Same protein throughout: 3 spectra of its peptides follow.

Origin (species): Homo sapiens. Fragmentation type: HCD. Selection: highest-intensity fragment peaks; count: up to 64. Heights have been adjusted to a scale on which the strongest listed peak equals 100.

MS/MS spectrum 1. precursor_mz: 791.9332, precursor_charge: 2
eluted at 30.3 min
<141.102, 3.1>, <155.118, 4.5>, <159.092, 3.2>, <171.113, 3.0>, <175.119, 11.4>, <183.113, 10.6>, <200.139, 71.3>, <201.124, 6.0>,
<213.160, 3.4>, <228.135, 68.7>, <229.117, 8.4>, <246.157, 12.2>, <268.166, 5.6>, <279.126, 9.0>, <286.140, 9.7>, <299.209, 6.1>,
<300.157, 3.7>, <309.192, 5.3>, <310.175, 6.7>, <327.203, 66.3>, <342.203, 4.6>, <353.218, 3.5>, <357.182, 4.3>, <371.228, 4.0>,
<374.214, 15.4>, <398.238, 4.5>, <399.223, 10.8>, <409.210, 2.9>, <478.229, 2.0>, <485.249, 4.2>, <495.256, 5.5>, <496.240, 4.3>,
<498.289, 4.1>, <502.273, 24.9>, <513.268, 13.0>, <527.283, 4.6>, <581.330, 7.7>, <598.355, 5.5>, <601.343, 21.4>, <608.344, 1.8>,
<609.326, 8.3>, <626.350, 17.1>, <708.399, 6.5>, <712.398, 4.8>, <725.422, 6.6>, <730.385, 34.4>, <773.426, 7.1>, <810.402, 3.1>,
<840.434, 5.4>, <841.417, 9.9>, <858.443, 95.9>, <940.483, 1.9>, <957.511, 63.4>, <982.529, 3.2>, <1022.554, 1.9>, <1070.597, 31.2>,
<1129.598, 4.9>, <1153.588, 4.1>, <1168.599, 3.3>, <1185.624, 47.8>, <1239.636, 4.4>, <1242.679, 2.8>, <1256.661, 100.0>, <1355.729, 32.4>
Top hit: NLVADLVQEVQQAR
Est. probability: 99%
Competing matches: n/a
Assigned peaks: 175.119 = y(1); 246.157 = y(2); 374.214 = y(3); 502.273 = y(4); 601.343 = y(5); 730.385 = y(6); 858.443 = y(7); 957.511 = y(8); 1070.597 = y(9); 1185.624 = y(10); 1256.661 = y(11); 1355.729 = y(12); 228.135 = b(2); 327.203 = b(3); 398.238 = b(4); 513.268 = b(5); 626.350 = b(6); 725.422 = b(7); 982.529 = b(9); 485.249 = y(4)-17; 840.434 = y(7)-18; 841.417 = y(7)-17; 940.483 = y(8)-17; 527.283 = y(9)-17^2+; 1168.599 = y(10)-17; 1239.636 = y(11)-17; 309.192 = b(3)-18; 310.175 = b(3)-17; 495.256 = b(5)-18; 496.240 = b(5)-17; 608.344 = b(6)-18; 609.326 = b(6)-17; 708.399 = b(7)-17; 200.139 = a(2); 299.209 = a(3); 598.355 = a(6); 171.113 = internal-VA; 201.124 = internal-DL-28; 213.160 = internal-LV; 229.117 = internal-DL; 286.140 = internal-VAD; 300.157 = internal-ADL; 399.223 = internal-LVAD

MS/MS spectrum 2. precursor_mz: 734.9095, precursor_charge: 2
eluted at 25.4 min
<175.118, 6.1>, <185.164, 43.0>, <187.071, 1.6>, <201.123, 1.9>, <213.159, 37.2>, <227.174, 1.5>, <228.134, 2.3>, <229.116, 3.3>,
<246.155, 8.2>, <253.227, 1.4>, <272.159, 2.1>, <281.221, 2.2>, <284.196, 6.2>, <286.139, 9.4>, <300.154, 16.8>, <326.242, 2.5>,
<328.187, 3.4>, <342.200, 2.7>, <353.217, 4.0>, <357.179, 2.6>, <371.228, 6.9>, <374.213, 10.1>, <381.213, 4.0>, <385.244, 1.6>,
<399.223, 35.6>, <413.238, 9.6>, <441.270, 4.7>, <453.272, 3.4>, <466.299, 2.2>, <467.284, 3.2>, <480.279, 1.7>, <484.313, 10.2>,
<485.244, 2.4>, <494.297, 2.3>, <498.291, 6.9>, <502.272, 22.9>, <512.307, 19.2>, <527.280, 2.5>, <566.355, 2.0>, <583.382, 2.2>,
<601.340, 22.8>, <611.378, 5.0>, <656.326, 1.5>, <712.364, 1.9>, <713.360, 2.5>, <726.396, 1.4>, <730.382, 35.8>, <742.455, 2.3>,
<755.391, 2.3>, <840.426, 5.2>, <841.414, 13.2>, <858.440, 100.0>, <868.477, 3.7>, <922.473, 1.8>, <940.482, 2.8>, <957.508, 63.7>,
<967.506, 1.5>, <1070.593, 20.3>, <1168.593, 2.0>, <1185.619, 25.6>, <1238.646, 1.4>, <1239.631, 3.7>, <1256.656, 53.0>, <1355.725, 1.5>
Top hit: LVADLVQEVQQAR
Est. probability: 99%
Competing matches: n/a
Assigned peaks: 175.118 = y(1); 246.155 = y(2); 374.213 = y(3); 502.272 = y(4); 601.340 = y(5); 730.382 = y(6); 858.440 = y(7); 957.508 = y(8); 1070.593 = y(9); 1185.619 = y(10); 1256.656 = y(11); 1355.725 = y(12); 213.159 = b(2); 284.196 = b(3); 399.223 = b(4); 512.307 = b(5); 611.378 = b(6); 868.477 = b(8); 485.244 = y(4)-17; 713.360 = y(6)-17; 357.179 = y(6)-17^2+; 840.426 = y(7)-18; 841.414 = y(7)-17; 940.482 = y(8)-17; 1168.593 = y(10)-17; 1238.646 = y(11)-18; 1239.631 = y(11)-17; 381.213 = b(4)-18; 494.297 = b(5)-18; 185.164 = a(2); 371.228 = a(4); 484.313 = a(5); 583.382 = a(6); 726.396 = precursor-17^2+; 187.071 = internal-AD; 201.123 = internal-DL-28; 228.134 = internal-VQ; 229.116 = internal-DL; 286.139 = internal-VAD; 300.154 = internal-ADL; 328.187 = internal-DLV

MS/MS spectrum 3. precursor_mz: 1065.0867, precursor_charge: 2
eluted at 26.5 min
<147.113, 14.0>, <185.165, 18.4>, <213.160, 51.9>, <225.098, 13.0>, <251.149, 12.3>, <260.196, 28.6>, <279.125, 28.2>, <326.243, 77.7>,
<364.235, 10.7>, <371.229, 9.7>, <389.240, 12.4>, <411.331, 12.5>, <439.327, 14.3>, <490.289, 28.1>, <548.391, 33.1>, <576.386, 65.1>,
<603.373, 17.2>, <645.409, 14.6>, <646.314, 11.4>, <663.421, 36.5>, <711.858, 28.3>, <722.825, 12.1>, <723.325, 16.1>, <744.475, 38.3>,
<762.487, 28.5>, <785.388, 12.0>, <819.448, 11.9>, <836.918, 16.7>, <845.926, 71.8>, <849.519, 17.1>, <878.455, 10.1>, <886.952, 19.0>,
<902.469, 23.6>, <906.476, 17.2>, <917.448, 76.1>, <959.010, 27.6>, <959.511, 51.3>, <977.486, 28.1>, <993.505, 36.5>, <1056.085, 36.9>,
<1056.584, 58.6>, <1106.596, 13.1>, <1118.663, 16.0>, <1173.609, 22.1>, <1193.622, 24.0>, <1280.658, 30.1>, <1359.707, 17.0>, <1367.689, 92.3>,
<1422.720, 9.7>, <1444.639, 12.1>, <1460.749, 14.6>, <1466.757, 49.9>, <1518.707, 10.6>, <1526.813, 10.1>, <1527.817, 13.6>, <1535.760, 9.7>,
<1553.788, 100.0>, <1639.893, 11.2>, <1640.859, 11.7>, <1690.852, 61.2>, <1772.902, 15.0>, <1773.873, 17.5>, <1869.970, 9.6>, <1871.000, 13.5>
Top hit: LVLLHSVSSSLSSSELTELK
Est. probability: 99%
Competing matches: n/a
Assigned peaks: 147.113 = y(1); 260.196 = y(2); 389.240 = y(3); 490.289 = y(4); 603.373 = y(5); 819.448 = y(7); 906.476 = y(8); 993.505 = y(9); 1106.596 = y(10); 1193.622 = y(11); 1280.658 = y(12); 1367.689 = y(13); 1466.757 = y(14); 1553.788 = y(15); 1690.852 = y(16); 845.926 = y(16)^2+; 902.469 = y(17)^2+; 959.010 = y(18)^2+; 213.160 = b(2); 326.243 = b(3); 439.327 = b(4); 576.386 = b(5); 663.421 = b(6); 762.487 = b(7); 849.519 = b(8); 1526.813 = b(15); 1639.893 = b(16); 1869.970 = b(18); 371.229 = y(3)-18; 836.918 = y(16)-18^2+; 645.409 = b(6)-18; 744.475 = b(7)-18; 1118.663 = b(11)-18; 185.165 = a(2); 411.331 = a(4); 548.391 = a(5); 1056.085 = precursor-18^2+; 1056.584 = precursor-17^2+; 225.098 = internal-HS; 251.149 = internal-LH; 364.235 = internal-LLH; 959.511 = y(18)^2+ isotope; 1527.817 = b(15) isotope

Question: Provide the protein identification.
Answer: FAS-associated death domain protein (FADD, Q13158).

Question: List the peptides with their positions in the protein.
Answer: LVLLHSVSSSLSSSELTELK (5-24), NLVADLVQEVQQAR (171-184), LVADLVQEVQQAR (172-184).

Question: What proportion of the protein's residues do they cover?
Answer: Residues covered: 34; residues in the protein: 208; coverage: 16%.